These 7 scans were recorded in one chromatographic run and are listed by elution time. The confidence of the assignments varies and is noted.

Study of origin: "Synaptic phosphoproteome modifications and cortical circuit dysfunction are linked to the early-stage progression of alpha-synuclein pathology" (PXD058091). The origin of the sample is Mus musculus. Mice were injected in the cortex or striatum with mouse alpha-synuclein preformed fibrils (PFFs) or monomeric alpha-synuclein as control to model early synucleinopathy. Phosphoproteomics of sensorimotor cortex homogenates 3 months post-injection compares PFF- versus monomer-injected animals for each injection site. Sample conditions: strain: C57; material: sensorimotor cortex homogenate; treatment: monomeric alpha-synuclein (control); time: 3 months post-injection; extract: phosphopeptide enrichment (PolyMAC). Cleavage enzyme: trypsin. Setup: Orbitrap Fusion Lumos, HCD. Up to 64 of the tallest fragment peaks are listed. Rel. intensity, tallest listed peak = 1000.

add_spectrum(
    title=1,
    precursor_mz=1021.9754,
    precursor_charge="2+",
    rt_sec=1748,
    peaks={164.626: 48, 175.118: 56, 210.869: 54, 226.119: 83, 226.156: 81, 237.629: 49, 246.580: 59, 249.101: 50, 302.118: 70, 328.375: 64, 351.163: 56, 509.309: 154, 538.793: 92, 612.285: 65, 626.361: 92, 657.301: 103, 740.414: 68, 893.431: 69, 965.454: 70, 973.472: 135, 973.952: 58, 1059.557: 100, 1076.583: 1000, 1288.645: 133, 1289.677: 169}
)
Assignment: TMS[Phospho]VQQPDPPAANPKPER
How sure: low, 50%
Close rivals: T[Phospho]MSVQQPDPPAANPKPER (very low, 35%)
Too few site-determining ions to place the modification firmly.
Annotation for the first candidate:
175.118,y1
626.361,y5
1076.583,y10
538.793,y10^2+
1288.645,y12
1059.557,y10-17
302.118,b3-98
657.301,b6-98
226.119,internal QP
226.156,internal PK

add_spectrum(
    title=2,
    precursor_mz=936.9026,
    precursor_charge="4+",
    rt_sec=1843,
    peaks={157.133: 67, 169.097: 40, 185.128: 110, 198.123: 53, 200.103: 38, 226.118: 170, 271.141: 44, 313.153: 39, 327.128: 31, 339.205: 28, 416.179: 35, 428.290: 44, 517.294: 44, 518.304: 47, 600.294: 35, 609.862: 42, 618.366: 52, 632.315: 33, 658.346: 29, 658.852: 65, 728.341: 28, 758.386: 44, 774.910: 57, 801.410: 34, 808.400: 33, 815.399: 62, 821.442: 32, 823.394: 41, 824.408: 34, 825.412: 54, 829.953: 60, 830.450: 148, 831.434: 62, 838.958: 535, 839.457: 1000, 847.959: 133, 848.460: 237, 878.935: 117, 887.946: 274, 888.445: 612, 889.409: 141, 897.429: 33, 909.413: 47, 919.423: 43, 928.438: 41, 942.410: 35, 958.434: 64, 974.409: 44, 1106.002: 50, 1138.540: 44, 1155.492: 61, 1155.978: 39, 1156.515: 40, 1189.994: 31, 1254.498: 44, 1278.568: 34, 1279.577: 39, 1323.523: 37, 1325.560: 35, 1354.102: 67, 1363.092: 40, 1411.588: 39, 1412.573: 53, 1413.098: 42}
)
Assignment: LAAGAESPQPASGNS[Phospho]PSEDDRSKSAPTS[Phospho]PC[Carbamidomethyl]DQELK
How sure: low, 50%
Close rivals: LAAGAESPQPAS[Phospho]GNSPSEDDRSKSAPTS[Phospho]PC[Carbamidomethyl]DQELK (very low, 10%); LAAGAESPQPASGNSPS[Phospho]EDDRSKSAPTS[Phospho]PC[Carbamidomethyl]DQELK (very low, 10%); LAAGAESPQPASGNSPSEDDRS[Phospho]KSAPTS[Phospho]PC[Carbamidomethyl]DQELK (very low, 5%)
Too few site-determining ions to place the modification firmly.
Annotation for the first candidate:
517.294,y4
632.315,y5
889.409,y7
1254.498,y10
1325.560,y11
1412.573,y12
185.128,b2
600.294,b7
825.412,b9
958.434,y8-98
1156.515,y10-98
1155.492,y20-17^2+
1363.092,y25-98^2+
1411.588,y26-98^2+
157.133,a2

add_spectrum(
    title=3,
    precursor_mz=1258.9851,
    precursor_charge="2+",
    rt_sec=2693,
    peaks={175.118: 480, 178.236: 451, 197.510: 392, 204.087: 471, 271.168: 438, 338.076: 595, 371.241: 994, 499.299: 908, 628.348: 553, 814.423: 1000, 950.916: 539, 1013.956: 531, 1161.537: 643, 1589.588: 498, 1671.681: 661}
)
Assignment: SADC[Carbamidomethyl]SVQT[Phospho]DDEDNADWEQPVR
How sure: moderate, 75%
Close rivals: S[Phospho]ADC[Carbamidomethyl]SVQTDDEDNADWEQPVR (very low, 10%); SADC[Carbamidomethyl]S[Phospho]VQTDDEDNADWEQPVR (very low, 5%)
Too few site-determining ions to place the modification firmly.
Annotation for the first candidate:
175.118,y1
371.241,y3
499.299,y4
628.348,y5
814.423,y6
1671.681,y14-98

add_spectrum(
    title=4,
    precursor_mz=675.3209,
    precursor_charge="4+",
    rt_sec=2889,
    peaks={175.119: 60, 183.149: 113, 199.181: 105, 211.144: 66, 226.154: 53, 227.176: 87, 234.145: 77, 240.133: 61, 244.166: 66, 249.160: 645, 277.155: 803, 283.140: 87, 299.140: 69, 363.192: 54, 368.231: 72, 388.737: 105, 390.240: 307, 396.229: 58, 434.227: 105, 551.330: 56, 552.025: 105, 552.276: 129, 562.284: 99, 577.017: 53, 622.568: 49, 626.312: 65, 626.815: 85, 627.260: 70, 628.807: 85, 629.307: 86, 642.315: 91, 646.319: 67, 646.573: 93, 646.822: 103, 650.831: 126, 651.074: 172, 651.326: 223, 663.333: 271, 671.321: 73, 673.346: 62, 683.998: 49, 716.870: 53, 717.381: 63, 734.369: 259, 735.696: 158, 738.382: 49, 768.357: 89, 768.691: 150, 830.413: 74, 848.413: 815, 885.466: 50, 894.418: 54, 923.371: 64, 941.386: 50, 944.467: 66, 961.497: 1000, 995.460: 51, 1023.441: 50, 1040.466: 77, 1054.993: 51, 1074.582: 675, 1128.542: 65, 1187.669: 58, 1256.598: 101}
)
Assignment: GGAPLPPSGS[Phospho]KDQAVGAGGEFGGHDKPK
How sure: low, 45%
Close rivals: GGAPLPPS[Phospho]GSKDQAVGAGGEFGGHDKPK (low, 45%)
Too few site-determining ions to place the modification firmly.
Annotation for the first candidate:
244.166,y2
738.382,y7
885.466,y8
1128.542,y11
1256.598,y13
628.807,y13^2+
1054.993,y21^2+
768.357,y23^3+
283.140,b4
396.229,b5
734.369,b9
226.154,y2-18
434.227,y8-18^2+
368.231,a5
650.831,parent-98^4+
629.307,y13^2+ iso1
768.691,y23^3+ iso1
Probable second peptide in the scan: YLILNATQAESK (2+), giving y2 234.145, b2 277.155, b3 390.240, y5 562.284, y6 663.333, y8 848.413, y9 961.497, y10 1074.582, y11 1187.669

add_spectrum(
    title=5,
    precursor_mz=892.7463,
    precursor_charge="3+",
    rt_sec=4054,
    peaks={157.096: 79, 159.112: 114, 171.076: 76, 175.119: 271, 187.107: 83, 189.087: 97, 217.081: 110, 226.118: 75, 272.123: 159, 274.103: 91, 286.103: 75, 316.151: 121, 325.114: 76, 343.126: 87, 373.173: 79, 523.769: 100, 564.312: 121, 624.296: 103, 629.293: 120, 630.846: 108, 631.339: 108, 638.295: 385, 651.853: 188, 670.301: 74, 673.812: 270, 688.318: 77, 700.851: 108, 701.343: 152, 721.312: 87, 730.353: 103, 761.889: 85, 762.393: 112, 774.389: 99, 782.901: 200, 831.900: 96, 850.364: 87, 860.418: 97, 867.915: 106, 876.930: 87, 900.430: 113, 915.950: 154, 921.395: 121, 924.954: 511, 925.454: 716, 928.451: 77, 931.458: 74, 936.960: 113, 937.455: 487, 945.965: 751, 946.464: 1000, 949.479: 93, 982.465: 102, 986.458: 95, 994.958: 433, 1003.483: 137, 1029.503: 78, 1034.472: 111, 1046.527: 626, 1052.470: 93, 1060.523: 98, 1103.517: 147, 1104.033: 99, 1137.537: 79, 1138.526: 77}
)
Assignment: VGDTSLDPNDFDFTVTGRGSPS[Phospho]RR
How sure: low, 40%
Close rivals: VGDTSLDPNDFDFTVTGRGS[Phospho]PSRR (very low, 25%); VGDTSLDPNDFDFT[Phospho]VTGRGSPSRR (very low, 10%); VGDTSLDPNDFDFTVT[Phospho]GRGSPSRR (very low, 10%)
Too few site-determining ions to place the modification firmly.
Annotation for the first candidate:
175.119,y1
700.851,y12^2+
831.900,y14^2+
994.958,y17^2+
1052.470,y18^2+
157.096,b2
272.123,b3
373.173,b4
688.318,b7
721.312,y6-18
651.853,y12-98^2+
782.901,y14-98^2+
945.965,y17-98^2+
986.458,y17-17^2+
1003.483,y18-98^2+
1103.517,y20-98^2+
670.301,b7-18
274.103,internal GDT
316.151,internal SLD
946.464,y17-98^2+ iso1

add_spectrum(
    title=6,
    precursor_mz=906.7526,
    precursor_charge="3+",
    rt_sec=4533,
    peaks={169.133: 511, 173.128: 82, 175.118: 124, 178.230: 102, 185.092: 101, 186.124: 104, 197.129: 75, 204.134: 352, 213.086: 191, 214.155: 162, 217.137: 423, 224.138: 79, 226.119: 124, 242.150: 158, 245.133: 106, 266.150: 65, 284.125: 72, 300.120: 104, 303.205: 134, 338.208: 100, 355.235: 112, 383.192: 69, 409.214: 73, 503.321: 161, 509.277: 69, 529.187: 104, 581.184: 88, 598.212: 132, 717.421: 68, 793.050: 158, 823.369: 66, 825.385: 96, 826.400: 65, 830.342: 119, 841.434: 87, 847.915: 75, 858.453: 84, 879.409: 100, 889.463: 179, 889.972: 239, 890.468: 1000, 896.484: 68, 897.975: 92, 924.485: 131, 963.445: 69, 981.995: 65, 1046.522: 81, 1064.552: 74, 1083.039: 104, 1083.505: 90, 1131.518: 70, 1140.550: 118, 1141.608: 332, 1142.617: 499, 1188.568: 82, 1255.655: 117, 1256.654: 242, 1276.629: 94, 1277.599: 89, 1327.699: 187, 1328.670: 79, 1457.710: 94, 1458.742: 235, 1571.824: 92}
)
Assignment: IMPDSNDS[Phospho]PPAEREPGEVVDSLVGK
How sure: high, 90%
Molecular formula: C111H181N30O45PS
Annotation:
204.134,y2
303.205,y3
503.321,y5
717.421,y7
841.434,y16^2+
889.972,y17^2+
1131.518,y21^2+
245.133,b2
186.124,y2-18
924.485,y18-98^2+
981.995,y19-98^2+
1188.568,y23-98^2+
217.137,a2
266.150,internal PPA
284.125,internal EPG
300.120,internal PDS
383.192,internal PGEV

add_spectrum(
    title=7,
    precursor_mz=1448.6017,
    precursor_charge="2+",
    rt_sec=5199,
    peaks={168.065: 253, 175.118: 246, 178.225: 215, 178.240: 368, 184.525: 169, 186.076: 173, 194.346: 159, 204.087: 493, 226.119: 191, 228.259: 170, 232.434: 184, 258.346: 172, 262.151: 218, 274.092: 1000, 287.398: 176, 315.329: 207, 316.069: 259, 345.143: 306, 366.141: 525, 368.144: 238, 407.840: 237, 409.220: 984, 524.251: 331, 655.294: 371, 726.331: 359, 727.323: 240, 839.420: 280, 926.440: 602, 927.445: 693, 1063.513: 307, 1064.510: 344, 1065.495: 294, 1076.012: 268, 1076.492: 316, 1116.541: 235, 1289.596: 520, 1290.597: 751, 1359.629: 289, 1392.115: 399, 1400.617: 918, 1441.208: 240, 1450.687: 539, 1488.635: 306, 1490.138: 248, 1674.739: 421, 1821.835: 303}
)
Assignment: SEQSSMSIEFGQES[Phospho]PEHSLAMDFSR
How sure: moderate, 65%
Close rivals: SEQS[Phospho]SMSIEFGQESPEHSLAMDFSR (very low, 10%); SEQSS[Phospho]MSIEFGQESPEHSLAMDFSR (very low, 5%); SEQSSMS[Phospho]IEFGQESPEHSLAMDFSR (very low, 5%)
Too few site-determining ions to place the modification firmly.
Annotation for the first candidate:
175.118,y1
262.151,y2
409.220,y3
524.251,y4
655.294,y5
726.331,y6
839.420,y7
926.440,y8
1063.513,y9
1289.596,y11
345.143,b3
927.445,y8 iso1
1064.510,y9 iso1
1290.597,y11 iso1